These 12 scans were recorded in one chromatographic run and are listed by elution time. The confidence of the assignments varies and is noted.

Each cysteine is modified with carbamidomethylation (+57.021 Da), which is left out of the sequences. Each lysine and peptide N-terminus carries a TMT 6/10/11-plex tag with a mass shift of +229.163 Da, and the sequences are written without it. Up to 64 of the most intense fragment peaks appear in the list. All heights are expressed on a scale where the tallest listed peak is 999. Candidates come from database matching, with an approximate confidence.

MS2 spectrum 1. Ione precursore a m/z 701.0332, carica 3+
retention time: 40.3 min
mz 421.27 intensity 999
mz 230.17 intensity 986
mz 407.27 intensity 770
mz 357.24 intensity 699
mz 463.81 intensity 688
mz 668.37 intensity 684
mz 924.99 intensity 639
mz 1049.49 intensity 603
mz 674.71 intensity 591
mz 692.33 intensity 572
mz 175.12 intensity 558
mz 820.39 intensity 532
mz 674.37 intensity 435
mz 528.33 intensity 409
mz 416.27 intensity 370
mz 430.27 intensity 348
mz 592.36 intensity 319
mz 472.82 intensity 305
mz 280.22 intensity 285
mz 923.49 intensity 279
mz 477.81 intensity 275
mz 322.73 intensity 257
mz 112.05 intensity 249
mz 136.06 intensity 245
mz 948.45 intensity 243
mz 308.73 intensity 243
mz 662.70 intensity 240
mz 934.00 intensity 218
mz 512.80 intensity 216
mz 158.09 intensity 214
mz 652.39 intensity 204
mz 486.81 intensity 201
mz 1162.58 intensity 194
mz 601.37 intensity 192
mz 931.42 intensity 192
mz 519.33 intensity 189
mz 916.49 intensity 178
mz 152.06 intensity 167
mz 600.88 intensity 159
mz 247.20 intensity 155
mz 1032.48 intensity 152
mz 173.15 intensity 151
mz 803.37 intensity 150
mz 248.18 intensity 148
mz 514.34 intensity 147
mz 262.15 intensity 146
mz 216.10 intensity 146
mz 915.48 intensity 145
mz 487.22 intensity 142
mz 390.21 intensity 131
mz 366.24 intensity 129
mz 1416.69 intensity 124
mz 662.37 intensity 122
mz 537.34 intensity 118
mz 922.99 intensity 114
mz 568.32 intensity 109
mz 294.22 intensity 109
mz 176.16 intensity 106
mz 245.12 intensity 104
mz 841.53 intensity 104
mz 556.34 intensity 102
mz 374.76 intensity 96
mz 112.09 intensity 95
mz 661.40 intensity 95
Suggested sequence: KGS(+79.97)QITQQSTNQSR (0.99)
Explained intensity: 50% | Bond coverage: 10 of 13 | Precursor neutral mass: 2100.078 Da
Peak annotations:
421.27  b4-98^2+
230.17  intact tag
357.24  b3-98^2+
668.37  prec-98^3+
1049.49  y9
692.33  y6
175.12  y1
820.39  y7
528.33  b6-98^2+
592.36  b7-98^2+
477.81  b5-98^2+
322.73  b2^2+
948.45  y8
158.09  y1-17
1162.58  y10
931.42  y8-17
803.37  y7-17
262.15  y2
216.10  internal-QS
487.22  y4-17
390.21  y3
1416.69  y13-98
568.32  b6-18^2+
294.22  b1^2+
245.12  y2-17
841.53  b4-98
112.09  immonium R-17

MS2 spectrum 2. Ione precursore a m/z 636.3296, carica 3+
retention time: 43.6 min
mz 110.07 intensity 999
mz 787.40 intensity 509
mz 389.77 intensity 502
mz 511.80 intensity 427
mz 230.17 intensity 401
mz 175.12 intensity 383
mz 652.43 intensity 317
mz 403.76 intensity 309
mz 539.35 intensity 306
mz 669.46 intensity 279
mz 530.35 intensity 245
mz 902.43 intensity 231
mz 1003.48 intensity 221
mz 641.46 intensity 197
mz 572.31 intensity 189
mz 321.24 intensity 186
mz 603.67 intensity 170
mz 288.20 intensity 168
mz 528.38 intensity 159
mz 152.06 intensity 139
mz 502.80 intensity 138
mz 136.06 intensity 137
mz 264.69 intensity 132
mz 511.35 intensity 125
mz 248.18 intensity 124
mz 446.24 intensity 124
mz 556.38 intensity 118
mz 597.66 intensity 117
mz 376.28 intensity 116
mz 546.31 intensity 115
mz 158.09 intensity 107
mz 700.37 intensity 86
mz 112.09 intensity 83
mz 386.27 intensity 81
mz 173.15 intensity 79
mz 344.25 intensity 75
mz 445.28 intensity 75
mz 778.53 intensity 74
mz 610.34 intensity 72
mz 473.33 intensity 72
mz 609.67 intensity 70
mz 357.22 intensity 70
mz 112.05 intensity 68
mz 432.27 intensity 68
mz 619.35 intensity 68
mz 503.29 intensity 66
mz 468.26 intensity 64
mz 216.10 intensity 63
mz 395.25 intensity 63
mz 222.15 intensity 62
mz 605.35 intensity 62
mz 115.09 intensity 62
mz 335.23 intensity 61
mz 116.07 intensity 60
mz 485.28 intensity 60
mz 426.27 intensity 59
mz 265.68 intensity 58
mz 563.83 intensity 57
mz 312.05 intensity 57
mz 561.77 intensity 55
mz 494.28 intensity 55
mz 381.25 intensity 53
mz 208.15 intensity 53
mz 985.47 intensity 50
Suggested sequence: RGILHTDSQSQS(+79.97)LR (0.80); or RGILHTDSQS(+79.97)QSLR (0.15)
Precursor neutral mass: 1905.967 Da
Peak annotations for the leading candidate:
110.07  immonium H
787.40  y7-98
511.80  b7^2+
230.17  intact tag
175.12  y1
652.43  b4-17
403.76  b5^2+
539.35  b3-17
669.46  b4
902.43  y8-98
1003.48  y9-98
641.46  a4
572.31  y5-98
603.67  prec-98^3+
288.20  y2
528.38  a3
502.80  b7-18^2+
556.38  b3
546.31  b8-18^2+
158.09  y1-17
700.37  y6-98
112.09  immonium R-17
386.27  b1
445.28  b6-18^2+
610.34  b9-18^2+
357.22  y3-98
619.35  b9^2+
503.29  b7-17^2+
216.10  internal-SQ
395.25  b5-17^2+
222.15  b2^2+
335.23  b4^2+
485.28  y4-98
426.27  b2-17

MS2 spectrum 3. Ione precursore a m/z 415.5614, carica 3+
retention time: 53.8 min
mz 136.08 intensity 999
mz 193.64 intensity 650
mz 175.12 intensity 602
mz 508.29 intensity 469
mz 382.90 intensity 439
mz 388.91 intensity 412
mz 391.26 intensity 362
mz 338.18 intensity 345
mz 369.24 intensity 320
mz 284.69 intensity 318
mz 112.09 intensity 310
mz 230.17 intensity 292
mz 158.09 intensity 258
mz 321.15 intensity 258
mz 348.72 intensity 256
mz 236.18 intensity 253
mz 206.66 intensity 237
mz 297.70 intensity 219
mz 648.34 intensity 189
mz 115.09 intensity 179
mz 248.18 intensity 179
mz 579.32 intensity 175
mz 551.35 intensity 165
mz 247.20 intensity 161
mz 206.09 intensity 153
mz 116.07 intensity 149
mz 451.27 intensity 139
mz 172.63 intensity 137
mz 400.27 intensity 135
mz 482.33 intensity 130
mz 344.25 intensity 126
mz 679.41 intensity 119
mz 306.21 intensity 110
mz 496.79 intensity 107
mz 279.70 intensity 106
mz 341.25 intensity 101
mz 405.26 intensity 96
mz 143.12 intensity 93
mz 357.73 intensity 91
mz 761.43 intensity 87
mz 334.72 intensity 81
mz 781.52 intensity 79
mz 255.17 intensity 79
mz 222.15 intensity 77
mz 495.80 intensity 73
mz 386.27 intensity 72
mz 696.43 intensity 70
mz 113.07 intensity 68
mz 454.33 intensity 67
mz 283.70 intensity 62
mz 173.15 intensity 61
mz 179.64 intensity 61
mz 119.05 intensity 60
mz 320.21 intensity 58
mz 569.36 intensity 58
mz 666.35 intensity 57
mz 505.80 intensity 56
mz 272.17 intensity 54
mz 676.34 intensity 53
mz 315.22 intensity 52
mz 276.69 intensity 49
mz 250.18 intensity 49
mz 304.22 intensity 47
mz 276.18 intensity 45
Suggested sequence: RLS(+79.97)AGLYR (0.99)
Explained intensity: 55% | Bond coverage: 7 of 7 | Precursor neutral mass: 1243.662 Da
Peak annotations:
136.08  immonium Y
193.64  b1^2+
175.12  y1
508.29  y4
382.90  prec-98^3+
338.18  y2
284.69  b3-98^2+
112.09  immonium R-17
230.17  intact tag
158.09  y1-17
321.15  y2-17
348.72  b5-98^2+
648.34  b3-18
579.32  y5
451.27  y3
482.33  b2-17
405.26  b6-98^2+
761.43  y7-98
386.27  b1
696.43  b5-98
320.21  b4-98^2+
666.35  b3
250.18  b2^2+

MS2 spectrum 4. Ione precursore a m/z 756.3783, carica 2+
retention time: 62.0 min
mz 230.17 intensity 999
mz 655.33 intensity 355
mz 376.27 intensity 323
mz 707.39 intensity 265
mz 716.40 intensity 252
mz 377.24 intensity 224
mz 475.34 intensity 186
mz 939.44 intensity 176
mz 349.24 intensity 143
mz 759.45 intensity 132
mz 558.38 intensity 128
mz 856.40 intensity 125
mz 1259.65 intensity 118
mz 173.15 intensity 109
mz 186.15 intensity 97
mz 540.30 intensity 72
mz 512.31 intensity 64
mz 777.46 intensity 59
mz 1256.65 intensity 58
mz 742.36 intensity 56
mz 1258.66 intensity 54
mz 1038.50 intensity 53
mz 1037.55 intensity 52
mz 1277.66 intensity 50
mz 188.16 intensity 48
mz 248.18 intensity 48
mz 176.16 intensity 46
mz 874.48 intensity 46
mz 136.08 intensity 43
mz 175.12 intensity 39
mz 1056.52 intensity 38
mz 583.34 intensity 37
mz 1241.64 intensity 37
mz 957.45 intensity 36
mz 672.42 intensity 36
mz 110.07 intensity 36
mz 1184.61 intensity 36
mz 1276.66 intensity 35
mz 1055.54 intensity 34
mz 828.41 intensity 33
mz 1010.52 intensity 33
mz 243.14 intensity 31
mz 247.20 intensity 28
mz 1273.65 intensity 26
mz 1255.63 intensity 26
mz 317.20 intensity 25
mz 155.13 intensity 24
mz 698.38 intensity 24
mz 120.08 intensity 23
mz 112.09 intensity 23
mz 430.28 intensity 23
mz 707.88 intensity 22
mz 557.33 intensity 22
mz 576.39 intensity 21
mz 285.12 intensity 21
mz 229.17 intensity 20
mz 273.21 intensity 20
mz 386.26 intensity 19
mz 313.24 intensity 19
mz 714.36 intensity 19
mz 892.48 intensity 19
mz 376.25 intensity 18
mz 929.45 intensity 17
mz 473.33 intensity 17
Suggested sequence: FYDSNT(+79.97)VK (0.99)
Explained intensity: 67% | Bond coverage: 7 of 7 | Precursor neutral mass: 1510.742 Da
Peak annotations:
230.17  intact tag
655.33  b3
376.27  y1
707.39  prec-98^2+
377.24  b1
475.34  y2
939.44  b6-98
349.24  a1
759.45  y5-98
558.38  y3-98
856.40  b5
540.30  b2
512.31  a2
742.36  b4
1038.50  b7-98
1037.55  y7-98
874.48  y6-98
136.08  immonium Y
672.42  y4-98
828.41  a5
120.08  immonium F
714.36  a4

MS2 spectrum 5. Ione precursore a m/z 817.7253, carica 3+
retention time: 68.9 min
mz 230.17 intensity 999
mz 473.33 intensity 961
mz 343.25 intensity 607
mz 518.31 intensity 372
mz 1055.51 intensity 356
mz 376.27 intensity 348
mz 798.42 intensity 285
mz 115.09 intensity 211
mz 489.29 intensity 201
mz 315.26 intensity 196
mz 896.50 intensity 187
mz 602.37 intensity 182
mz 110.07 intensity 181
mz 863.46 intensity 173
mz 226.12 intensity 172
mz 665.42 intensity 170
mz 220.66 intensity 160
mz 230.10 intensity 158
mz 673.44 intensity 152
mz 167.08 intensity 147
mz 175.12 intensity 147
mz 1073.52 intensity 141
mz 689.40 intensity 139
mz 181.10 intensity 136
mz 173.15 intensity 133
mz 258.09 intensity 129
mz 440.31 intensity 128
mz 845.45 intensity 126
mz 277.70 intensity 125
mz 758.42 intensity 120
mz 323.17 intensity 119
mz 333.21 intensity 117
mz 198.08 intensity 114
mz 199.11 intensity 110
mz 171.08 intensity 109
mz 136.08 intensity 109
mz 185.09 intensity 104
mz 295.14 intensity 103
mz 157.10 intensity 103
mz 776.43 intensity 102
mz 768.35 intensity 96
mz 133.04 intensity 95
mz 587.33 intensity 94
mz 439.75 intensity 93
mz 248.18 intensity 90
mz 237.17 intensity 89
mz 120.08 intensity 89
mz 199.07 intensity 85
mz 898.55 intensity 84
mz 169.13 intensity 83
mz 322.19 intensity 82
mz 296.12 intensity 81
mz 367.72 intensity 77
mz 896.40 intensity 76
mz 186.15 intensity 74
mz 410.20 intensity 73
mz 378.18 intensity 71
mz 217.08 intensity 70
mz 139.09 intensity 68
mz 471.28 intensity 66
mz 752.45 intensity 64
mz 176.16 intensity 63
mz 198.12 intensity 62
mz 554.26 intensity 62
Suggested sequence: LPPQSSGVDTSPCPNS(+79.97)PVFR (0.99)
Explained intensity: 40% | Bond coverage: 9 of 19 | Precursor neutral mass: 2450.154 Da
Peak annotations:
230.17  intact tag
343.25  b1
518.31  y4
1055.51  y9-98
798.42  y7-98
315.26  a1
896.50  b7
665.42  b4
175.12  y1
440.31  b2
323.17  internal-PPQ
133.04  immonium C(cam)
587.33  y5-98
120.08  immonium F
322.19  y2
896.40  y7
410.20  internal-PPQS
752.45  b5
554.26  internal-PPQSSG

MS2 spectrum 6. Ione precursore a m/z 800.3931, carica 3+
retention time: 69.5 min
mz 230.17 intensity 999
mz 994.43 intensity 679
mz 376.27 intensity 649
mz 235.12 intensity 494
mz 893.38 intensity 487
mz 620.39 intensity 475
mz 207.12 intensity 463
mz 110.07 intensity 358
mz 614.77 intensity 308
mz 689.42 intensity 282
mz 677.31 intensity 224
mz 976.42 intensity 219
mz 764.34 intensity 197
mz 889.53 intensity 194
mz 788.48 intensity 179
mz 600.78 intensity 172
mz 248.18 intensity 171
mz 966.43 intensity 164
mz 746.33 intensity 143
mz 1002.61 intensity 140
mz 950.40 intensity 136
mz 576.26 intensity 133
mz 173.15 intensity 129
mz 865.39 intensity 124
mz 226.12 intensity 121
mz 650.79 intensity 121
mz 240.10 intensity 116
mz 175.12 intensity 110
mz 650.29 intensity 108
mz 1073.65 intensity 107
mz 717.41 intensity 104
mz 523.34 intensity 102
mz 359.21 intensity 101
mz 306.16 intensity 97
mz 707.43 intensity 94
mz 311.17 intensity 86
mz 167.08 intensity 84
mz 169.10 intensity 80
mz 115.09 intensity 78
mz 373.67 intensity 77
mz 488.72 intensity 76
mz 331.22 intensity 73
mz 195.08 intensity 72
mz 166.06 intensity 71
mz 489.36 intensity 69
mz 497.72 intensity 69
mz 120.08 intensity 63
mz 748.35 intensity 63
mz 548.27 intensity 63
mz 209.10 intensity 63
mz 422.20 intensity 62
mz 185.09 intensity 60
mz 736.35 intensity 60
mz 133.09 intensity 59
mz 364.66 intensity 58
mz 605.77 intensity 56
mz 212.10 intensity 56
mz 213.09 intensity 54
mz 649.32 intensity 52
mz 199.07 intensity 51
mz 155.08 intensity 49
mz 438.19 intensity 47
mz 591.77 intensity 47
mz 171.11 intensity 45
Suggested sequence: EGCTSETPHALTVS(+79.97)PFK (0.90); or EGCTSETPHALT(+79.97)VSPFK (0.10)
Explained intensity: 76% | Bond coverage: 11 of 16 | Precursor neutral mass: 2398.157 Da
Peak annotations for the leading candidate:
230.17  intact tag
994.43  b7
376.27  y1
235.12  internal-PH
893.38  b6
620.39  y3
207.12  internal-PH-28
110.07  immonium H
614.77  b9^2+
689.42  y4-98
677.31  b4
976.42  b7-18
764.34  b5
889.53  y6-98
788.48  y5-98
966.43  a7
746.33  b5-18
1002.61  y7-98
576.26  b3
865.39  a6
650.79  b10^2+ isotope
650.29  b10^2+
1073.65  y8-98
523.34  y2
359.21  b1
306.16  internal-PHA
331.22  a1
120.08  immonium F
748.35  b12-18^2+
548.27  a3
209.10  internal-HA
736.35  a5
605.77  b9-18^2+
649.32  a4

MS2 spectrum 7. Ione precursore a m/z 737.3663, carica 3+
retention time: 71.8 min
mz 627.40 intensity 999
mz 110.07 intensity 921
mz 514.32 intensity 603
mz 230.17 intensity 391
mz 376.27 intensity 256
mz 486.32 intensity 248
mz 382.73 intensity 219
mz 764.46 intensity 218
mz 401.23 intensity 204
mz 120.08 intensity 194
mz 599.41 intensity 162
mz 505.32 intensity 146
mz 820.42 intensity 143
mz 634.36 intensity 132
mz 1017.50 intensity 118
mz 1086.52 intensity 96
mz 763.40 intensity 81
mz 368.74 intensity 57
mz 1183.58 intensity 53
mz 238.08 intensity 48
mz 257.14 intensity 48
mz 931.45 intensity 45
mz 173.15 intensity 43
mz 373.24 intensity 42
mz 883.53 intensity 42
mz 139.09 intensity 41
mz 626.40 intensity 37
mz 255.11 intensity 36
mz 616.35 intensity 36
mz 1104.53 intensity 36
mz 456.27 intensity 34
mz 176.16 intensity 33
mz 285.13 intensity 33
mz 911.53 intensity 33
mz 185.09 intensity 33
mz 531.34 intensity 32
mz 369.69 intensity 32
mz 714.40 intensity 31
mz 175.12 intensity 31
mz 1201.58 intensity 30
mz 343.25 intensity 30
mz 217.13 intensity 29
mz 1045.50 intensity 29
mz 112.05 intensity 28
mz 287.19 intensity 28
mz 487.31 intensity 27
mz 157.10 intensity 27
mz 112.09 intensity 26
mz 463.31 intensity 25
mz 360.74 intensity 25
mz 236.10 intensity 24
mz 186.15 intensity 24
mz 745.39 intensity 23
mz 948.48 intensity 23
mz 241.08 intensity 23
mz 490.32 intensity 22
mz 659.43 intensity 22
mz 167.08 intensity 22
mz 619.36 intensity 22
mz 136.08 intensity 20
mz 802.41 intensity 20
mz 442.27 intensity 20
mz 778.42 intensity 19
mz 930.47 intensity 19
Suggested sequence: GNLLHFPSS(+79.97)QGEEEK (0.80); or GNLLHFPS(+79.97)SQGEEEK (0.20)
Precursor neutral mass: 2209.077 Da
Peak annotations for the leading candidate:
627.40  b4
110.07  immonium H
514.32  b3
230.17  intact tag
376.27  y1
486.32  a3
382.73  b5^2+
764.46  b5
401.23  b2
120.08  immonium F
599.41  a4
505.32  y2
820.42  y5
634.36  y3
1017.50  y7-98
763.40  y4
257.14  internal-HF-28
931.45  y6-17
373.24  a2
883.53  a6
616.35  y3-18
1104.53  y8-98
456.27  b6^2+
285.13  internal-HF
911.53  b6
185.09  internal-PS
1201.58  y9-98
287.19  b1
487.31  y2-18
157.10  internal-PS-28
745.39  y4-18
948.48  y6
167.08  internal-PS-18
802.41  y5-18
930.47  y6-18

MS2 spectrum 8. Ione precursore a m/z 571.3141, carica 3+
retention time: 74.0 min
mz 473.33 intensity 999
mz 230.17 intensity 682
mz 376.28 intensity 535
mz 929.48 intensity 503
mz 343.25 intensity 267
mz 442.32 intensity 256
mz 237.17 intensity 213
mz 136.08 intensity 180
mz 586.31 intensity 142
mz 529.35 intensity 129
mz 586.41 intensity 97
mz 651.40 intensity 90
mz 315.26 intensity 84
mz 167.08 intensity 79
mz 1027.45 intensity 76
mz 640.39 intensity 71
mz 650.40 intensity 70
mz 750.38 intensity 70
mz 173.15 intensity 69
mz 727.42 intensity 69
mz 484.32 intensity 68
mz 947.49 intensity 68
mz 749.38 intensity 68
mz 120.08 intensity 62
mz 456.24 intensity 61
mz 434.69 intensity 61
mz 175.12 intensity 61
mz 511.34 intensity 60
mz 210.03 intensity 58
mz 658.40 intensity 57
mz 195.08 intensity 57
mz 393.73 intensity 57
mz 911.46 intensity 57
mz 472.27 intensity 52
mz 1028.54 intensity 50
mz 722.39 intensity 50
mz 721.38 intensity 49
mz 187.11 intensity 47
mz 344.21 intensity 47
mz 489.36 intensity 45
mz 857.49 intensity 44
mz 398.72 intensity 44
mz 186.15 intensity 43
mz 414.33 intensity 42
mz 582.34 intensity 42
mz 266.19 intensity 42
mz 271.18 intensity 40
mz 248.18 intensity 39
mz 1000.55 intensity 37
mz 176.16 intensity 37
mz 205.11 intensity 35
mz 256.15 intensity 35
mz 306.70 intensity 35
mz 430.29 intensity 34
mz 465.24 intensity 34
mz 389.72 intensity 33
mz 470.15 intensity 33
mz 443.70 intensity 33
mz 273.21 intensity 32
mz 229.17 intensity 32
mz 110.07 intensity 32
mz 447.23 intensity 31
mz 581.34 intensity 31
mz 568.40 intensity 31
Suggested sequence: LVSES(+79.97)SDVLPK (0.60); or LVSESS(+79.97)DVLPK (0.40)
Precursor neutral mass: 1710.920 Da
Peak annotations for the leading candidate:
473.33  y2
230.17  intact tag
376.28  y1
929.48  b7-98
343.25  b1
442.32  b2
237.17  y2^2+
529.35  b3
586.41  y3
315.26  a1
1027.45  b7
640.39  b4-18
727.42  b5-98
511.34  b3-18
658.40  b4
1028.54  b8-98
187.11  internal-VS
414.33  a2
568.40  y3-18

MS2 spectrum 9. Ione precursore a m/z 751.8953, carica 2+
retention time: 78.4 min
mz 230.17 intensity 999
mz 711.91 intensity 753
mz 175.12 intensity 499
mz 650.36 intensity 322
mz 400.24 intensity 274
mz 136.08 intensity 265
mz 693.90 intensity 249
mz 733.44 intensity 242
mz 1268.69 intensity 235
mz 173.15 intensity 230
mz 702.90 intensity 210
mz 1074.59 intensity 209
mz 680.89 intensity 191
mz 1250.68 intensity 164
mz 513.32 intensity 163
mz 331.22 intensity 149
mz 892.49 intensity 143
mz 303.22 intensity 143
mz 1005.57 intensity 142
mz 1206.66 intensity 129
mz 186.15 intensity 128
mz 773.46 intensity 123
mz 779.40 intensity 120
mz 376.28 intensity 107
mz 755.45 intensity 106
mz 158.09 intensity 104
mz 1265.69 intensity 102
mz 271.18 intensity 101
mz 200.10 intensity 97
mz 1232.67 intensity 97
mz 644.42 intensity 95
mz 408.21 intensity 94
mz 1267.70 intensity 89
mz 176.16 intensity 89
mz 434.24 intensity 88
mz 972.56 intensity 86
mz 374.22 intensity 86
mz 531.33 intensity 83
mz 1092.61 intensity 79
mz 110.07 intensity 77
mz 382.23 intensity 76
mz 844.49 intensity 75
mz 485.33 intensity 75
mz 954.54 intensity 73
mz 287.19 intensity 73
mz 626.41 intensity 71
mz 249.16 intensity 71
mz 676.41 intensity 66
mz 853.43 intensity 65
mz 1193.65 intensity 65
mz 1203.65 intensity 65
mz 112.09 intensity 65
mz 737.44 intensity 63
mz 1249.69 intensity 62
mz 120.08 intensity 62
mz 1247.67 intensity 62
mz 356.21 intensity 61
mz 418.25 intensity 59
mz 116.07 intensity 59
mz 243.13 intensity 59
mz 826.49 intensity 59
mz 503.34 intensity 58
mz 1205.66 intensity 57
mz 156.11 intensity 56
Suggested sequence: TS(+79.97)IIEAQYLR (0.98)
Explained intensity: 48% | Bond coverage: 6 of 9 | Precursor neutral mass: 1501.776 Da
Peak annotations:
230.17  intact tag
175.12  y1
650.36  y5
400.24  b2-98
136.08  immonium Y
702.90  prec-98^2+
1074.59  y9-98
513.32  b3-98
331.22  b1
892.49  y7
303.22  a1
1005.57  y8
779.40  y6
755.45  b5-98
158.09  y1-17
271.18  y2-17
434.24  y3-17
954.54  b7-98
626.41  b4-98
853.43  b5
112.09  immonium R-17
356.21  internal-IIE
826.49  b6-98

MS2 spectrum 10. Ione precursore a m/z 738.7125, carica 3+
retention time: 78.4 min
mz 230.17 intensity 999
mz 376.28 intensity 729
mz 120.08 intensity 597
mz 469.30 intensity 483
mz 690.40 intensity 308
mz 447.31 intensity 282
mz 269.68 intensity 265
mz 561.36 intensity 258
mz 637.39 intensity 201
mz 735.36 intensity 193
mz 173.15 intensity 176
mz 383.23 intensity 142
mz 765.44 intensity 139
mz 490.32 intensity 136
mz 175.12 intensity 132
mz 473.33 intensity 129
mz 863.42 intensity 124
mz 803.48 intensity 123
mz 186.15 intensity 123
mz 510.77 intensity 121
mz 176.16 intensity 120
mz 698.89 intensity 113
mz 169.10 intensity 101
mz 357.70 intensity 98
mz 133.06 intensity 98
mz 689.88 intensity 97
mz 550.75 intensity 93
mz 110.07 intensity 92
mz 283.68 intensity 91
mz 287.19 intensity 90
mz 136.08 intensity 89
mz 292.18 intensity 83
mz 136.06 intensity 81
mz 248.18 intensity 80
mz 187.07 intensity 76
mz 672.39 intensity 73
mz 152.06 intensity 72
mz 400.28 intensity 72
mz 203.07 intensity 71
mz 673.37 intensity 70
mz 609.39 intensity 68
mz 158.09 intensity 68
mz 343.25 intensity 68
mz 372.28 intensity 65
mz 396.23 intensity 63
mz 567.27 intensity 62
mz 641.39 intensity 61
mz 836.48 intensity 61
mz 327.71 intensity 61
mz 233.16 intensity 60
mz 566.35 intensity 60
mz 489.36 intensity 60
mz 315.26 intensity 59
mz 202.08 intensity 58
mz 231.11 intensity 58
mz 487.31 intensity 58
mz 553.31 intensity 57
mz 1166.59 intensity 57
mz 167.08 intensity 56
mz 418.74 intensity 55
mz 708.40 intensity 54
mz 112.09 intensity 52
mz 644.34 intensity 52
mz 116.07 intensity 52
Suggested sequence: GLS(+79.97)PAQADSQFLENAK (0.99)
Explained intensity: 60% | Bond coverage: 10 of 15 | Precursor neutral mass: 2213.116 Da
Peak annotations:
230.17  intact tag
376.28  y1
120.08  immonium F
469.30  b3-98
690.40  y4
447.31  y2
561.36  y3
637.39  b5-98
735.36  b5
765.44  b6-98
863.42  b6
803.48  y5
169.10  internal-PA
287.19  b1
187.07  internal-AD
672.39  y4-18
400.28  b2
203.07  internal-DS
673.37  y4-17
372.28  a2
567.27  b3
836.48  b7-98
566.35  b4-98
1166.59  b10-98

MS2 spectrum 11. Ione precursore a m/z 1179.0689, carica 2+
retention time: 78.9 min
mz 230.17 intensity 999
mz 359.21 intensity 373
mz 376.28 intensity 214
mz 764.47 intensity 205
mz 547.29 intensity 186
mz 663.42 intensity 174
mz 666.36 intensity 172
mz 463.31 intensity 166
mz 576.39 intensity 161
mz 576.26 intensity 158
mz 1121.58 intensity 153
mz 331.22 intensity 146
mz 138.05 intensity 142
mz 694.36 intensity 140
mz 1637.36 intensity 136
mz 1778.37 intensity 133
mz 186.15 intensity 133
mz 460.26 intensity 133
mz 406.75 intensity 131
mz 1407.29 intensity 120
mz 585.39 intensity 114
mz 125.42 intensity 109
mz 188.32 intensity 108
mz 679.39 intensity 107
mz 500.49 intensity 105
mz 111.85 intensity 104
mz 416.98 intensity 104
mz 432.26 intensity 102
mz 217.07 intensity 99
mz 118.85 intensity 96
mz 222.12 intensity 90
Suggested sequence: ETSFGS(+79.97)SENITMTSLSK (0.45); or ETSFGSS(+79.97)ENITMTSLSK (0.30); or ETSFGSSENIT(+79.97)MTSLSK (0.20)
Precursor neutral mass: 2356.123 Da
Peak annotations for the leading candidate:
230.17  intact tag
359.21  b1
376.28  y1
764.47  y5
547.29  b3
663.42  y4
666.36  a4
463.31  y2
576.39  y3
331.22  a1
694.36  b4
460.26  b2
432.26  a2

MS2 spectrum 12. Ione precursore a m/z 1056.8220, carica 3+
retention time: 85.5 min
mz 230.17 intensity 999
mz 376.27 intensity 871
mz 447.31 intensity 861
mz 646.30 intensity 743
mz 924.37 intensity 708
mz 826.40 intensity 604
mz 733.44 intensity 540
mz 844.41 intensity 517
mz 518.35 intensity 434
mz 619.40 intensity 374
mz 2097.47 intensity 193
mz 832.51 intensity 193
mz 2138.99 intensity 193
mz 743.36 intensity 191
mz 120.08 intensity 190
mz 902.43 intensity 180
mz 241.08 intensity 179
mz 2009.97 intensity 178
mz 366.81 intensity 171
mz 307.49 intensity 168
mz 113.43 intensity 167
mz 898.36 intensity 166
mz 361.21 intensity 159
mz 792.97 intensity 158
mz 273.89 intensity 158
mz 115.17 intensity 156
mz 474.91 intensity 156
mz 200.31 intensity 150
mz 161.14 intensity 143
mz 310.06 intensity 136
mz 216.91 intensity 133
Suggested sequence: MSES(+79.97)PTPCSGSSFEETEALVNTAAK (0.85); or MS(+79.97)ESPTPCSGSSFEETEALVNTAAK (0.05)
Explained intensity: 67% | Bond coverage: 7 of 24 | Precursor neutral mass: 3167.444 Da
Peak annotations for the leading candidate:
230.17  intact tag
376.27  y1
447.31  y2
646.30  b4-98
924.37  b6-18
733.44  y5
844.41  b6-98
518.35  y3
619.40  y4
832.51  y6
743.36  b5-98
120.08  immonium F
361.21  b1

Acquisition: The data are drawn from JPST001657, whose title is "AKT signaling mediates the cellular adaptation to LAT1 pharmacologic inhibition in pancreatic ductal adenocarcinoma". This one is from Homo sapiens. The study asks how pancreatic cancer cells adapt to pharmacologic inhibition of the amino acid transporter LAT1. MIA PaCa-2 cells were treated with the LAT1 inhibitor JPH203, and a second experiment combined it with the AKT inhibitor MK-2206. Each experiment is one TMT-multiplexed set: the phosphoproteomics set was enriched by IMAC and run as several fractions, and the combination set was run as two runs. Cell lysates digested, labelled with tandem mass tags, phosphopeptides enriched by immobilized metal affinity chromatography (stepwise elution fractions); LC-MS/MS on a Q Exactive with MS2-based TMT quantitation. Digestion protease: trypsin. Instrument for these spectra: Q Exactive.